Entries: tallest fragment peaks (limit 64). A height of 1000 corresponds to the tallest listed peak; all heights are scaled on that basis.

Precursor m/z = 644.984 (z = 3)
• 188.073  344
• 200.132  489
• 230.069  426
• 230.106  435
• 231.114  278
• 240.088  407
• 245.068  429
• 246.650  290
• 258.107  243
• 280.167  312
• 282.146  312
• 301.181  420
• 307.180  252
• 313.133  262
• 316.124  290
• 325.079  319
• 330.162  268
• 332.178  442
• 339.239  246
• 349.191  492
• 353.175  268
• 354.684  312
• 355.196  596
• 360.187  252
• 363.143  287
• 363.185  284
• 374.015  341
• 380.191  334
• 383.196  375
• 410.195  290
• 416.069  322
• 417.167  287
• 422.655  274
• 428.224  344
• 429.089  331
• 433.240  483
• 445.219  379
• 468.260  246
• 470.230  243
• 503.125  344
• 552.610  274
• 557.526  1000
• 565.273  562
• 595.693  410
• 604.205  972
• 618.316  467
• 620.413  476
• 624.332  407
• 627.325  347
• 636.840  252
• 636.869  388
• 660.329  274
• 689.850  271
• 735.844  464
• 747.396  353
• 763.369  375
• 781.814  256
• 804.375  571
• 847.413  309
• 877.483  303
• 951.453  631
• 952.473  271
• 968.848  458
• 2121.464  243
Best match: EQIGPVTQEFWDNLEK (prob. 90%)
Modified residues: none; Molecular formula: C87H129N21O29; Calculated monoisotopic mass: 1931.9265 Da; Intensity explained: 5%; Cleavages seen: 3 of 15; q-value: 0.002
Matched peaks: 951.453 y7 | 258.107 b2 | 624.332 b6

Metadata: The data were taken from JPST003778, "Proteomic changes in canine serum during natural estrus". Recorded for this sample: organism: Canis lupus familiaris; material: serum. Digest: trypsin.